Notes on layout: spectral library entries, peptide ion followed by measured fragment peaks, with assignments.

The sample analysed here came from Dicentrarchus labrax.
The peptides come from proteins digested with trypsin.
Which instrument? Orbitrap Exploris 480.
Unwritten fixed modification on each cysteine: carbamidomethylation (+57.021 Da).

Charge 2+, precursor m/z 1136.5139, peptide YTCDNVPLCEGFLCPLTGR
133.043 : 4 [immonium C(cam)]
136.076 : 3 [immonium Y]
138.055 : 2
175.119 : 2 [y1]
183.149 : 1
230.079 : 1 [int. DN]
232.140 : 5 [y2]
237.123 : 1 [a2]
262.085 : 2 [int. TC]
265.118 : 2 [b2]
276.065 : 4 [int. CD]
329.145 : 3 [int. DNV]
333.188 : 3 [y3]
371.175 : 2 [int. PLC]
377.112 : 2 [int. TCD]
390.108 : 9 [int. CDN]
407.137 : 4 [b3-H2O]
425.148 : 1 [b3]
444.155 : 1
461.182 : 3
489.177 : 5 [int. CDNV]
491.156 : 3 [int. TCDN]
500.218 : 2 [int. PLCE]
540.175 : 4 [b4]
543.324 : 17 [y5]
545.202 : 1
562.227 : 2
565.204 : 1
572.211 : 2
573.199 : 2
590.224 : 6
591.215 : 2
609.198 : 3
619.179 : 2
626.225 : 1 [a5]
636.207 : 2 [b5-H2O]
637.193 : 4 [b5-NH3]
654.218 : 6 [b5]
655.213 : 1
690.254 : 2
703.355 : 10 [y6]
707.277 : 2
708.266 : 8
718.249 : 3
725.292 : 5 [a6]
735.276 : 4 [b6-H2O]
736.263 : 7 [b6-NH3]
753.287 : 11 [b6]
760.375 : 3 [y13 2+]
760.873 : 3 [y13 2+ iso1]
816.440 : 5 [y7]
817.412 : 3
963.510 : 2 [y8]
977.422 : 2
1020.529 : 10 [y9]
1149.571 : 6 [y10]
1309.600 : 9 [y11]
1422.688 : 4 [y12]
1501.730 : 2 [y13-H2O]
1502.724 : 3 [y13-NH3]
1519.740 : 100 [y13]
1618.810 : 4 [y14]
1732.855 : 2 [y15]
1847.878 : 1 [y16]
Confidence: very high

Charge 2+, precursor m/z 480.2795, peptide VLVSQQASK
129.102 : 30 [y1-H2O]
130.086 : 6 [y1-NH3]
136.075 : 4
145.097 : 45
147.113 : 12 [y1]
157.134 : 4
173.092 : 60
175.119 : 17
185.130 : 3
185.165 : 100 [a2]
187.108 : 3 [int. VS]
199.180 : 11
213.160 : 60 [b2]
216.099 : 3 [int. SQ]
227.175 : 3
234.145 : 6 [y2]
241.155 : 6
242.186 : 3
257.125 : 2 [int. QQ]
268.165 : 2
280.662 : 5
286.177 : 29
297.157 : 2
304.162 : 4
305.183 : 7 [y3]
332.194 : 2
337.203 : 12
344.157 : 4 [int. SQQ]
393.745 : 33
398.172 : 2
414.208 : 3
415.185 : 6
416.210 : 4 [y4-NH3]
429.264 : 20
432.220 : 23
433.235 : 10
443.224 : 3 [int. VSQQ]
457.777 : 4
470.787 : 4
471.282 : 4
471.775 : 3
514.266 : 5
543.290 : 5 [y5-H2O]
544.279 : 6
553.251 : 2
560.316 : 64
631.315 : 4
648.332 : 58 [y6]
656.372 : 3
670.300 : 4
673.399 : 68
715.291 : 2
729.392 : 5 [y7-H2O]
730.383 : 4
743.377 : 2
747.401 : 93 [y7]
750.261 : 2
769.451 : 2
774.416 : 3
786.487 : 44
815.365 : 2
833.372 : 3
857.525 : 4
860.484 : 16 [y8]
Confidence: very high

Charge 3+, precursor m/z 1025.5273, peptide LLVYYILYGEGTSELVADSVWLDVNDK
120.080 : 25
129.102 : 33 [y1-H2O]
136.075 : 33 [immonium Y]
138.055 : 12
143.118 : 12
147.112 : 15 [y1]
159.091 : 19 [immonium W]
171.113 : 11
175.119 : 37
184.073 : 100
185.128 : 17
187.144 : 40
199.180 : 20 [a2]
215.139 : 40
227.175 : 34 [b2]
245.075 : 10
245.186 : 24
254.150 : 12
258.109 : 11
272.159 : 10
283.140 : 10
326.243 : 17 [b3]
376.180 : 26 [y3]
440.213 : 10
475.249 : 18 [y4]
489.309 : 10 [b4]
514.182 : 10
539.285 : 12 [int. LVYY]
553.305 : 12 [int. YYIL]
568.312 : 10
590.278 : 37 [y5]
652.371 : 27 [b5]
682.362 : 33
703.361 : 28 [y6]
765.457 : 29 [b6]
768.406 : 21
789.414 : 12
853.928 : 14
854.419 : 12
878.548 : 13 [b7]
889.440 : 63 [y7]
928.518 : 10
933.493 : 11
953.493 : 10
963.521 : 13
988.507 : 14 [y8]
1007.499 : 23
1027.482 : 11
1030.516 : 11
1034.556 : 26
1041.598 : 13 [b8]
1075.537 : 21 [y9]
1080.524 : 12
1117.596 : 10
1135.608 : 20
1190.569 : 27 [y10]
1230.673 : 15
1248.693 : 26
1261.607 : 50 [y11]
1360.672 : 22 [y12]
1363.714 : 31
1462.793 : 26
1577.829 : 12
1777.895 : 11
Confidence: very high

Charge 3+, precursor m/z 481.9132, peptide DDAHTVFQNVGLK
120.081 : 100 [immonium F]
129.102 : 50 [y1-H2O]
130.066 : 6
130.086 : 26 [y1-NH3]
136.076 : 11
143.117 : 6
147.113 : 40 [y1]
175.119 : 12
183.149 : 11
185.056 : 11
185.090 : 5
197.129 : 5
199.180 : 7
201.123 : 6 [int. TV]
203.065 : 5 [a2]
209.104 : 7 [int. AH]
214.119 : 5 [int. NV]
215.140 : 5
226.118 : 16
229.118 : 5
231.061 : 5 [b2]
260.197 : 12 [y2]
271.141 : 5 [int. NVG]
297.140 : 5
306.142 : 11
317.218 : 24 [y3]
373.183 : 5
382.173 : 5
416.287 : 10 [y4]
425.234 : 17
439.158 : 8 [b4]
442.777 : 9
444.258 : 7 [y8-NH3 2+]
464.273 : 5
472.253 : 15
475.895 : 6
502.320 : 5
513.308 : 6 [y5-NH3]
522.193 : 15 [b5-H2O]
530.332 : 20 [y5]
531.290 : 7
540.205 : 15 [b5]
541.287 : 9
559.283 : 21
579.290 : 6
593.261 : 5
601.395 : 9
621.261 : 19 [b6-H2O]
639.274 : 15 [b6]
640.265 : 6
641.367 : 18 [y6-NH3]
648.807 : 5
657.808 : 6
658.399 : 11
662.402 : 5
700.464 : 7
738.367 : 5
743.368 : 5
752.408 : 17
763.446 : 9
786.340 : 8 [b7]
787.495 : 10
805.462 : 6 [y7]
834.488 : 5
Confidence: very high

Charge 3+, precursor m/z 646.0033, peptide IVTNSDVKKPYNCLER
129.066 : 4
129.102 : 36
136.076 : 5 [immonium Y]
167.093 : 4
175.119 : 18 [y1]
185.165 : 100 [a2]
201.123 : 5 [int. VT]
213.159 : 36 [b2]
216.098 : 10 [int. TN]
228.170 : 6 [int. VK]
243.108 : 4
257.197 : 10 [int. KK]
274.187 : 5
314.208 : 4 [b3]
317.109 : 4 [int. NSD]
371.166 : 4
386.204 : 4
418.156 : 11 [int. TNSD]
469.224 : 9
469.724 : 15
476.221 : 6 [y7 2+]
483.222 : 6
483.722 : 7
489.230 : 5
499.216 : 6
515.243 : 4
517.224 : 8
540.267 : 6 [y8 2+]
551.254 : 5
569.614 : 5
575.286 : 11 [y14 3+]
594.265 : 5
604.317 : 6 [y9 2+]
608.307 : 4 [y15 3+]
628.302 : 9
634.331 : 4
636.320 : 5
637.313 : 6
639.644 : 7
643.293 : 5
653.850 : 9 [y10 2+]
691.318 : 6 [y5]
711.363 : 7 [y11 2+]
754.879 : 15 [y12 2+]
756.396 : 4
771.363 : 5
773.415 : 11
803.390 : 6 [y13-NH3 2+]
804.438 : 12
805.442 : 14
811.901 : 17 [y13 2+]
828.377 : 6
829.378 : 7
853.422 : 6 [y14-H2O 2+]
853.914 : 14 [y14-NH3 2+]
854.404 : 14
862.425 : 90 [y14 2+]
903.452 : 5 [y15-NH3 2+]
911.960 : 20 [y15 2+]
951.434 : 88 [y7]
967.503 : 7
968.505 : 13 [precursor 2+]
1079.529 : 26 [y8]
1207.626 : 12 [y9]
Confidence: very high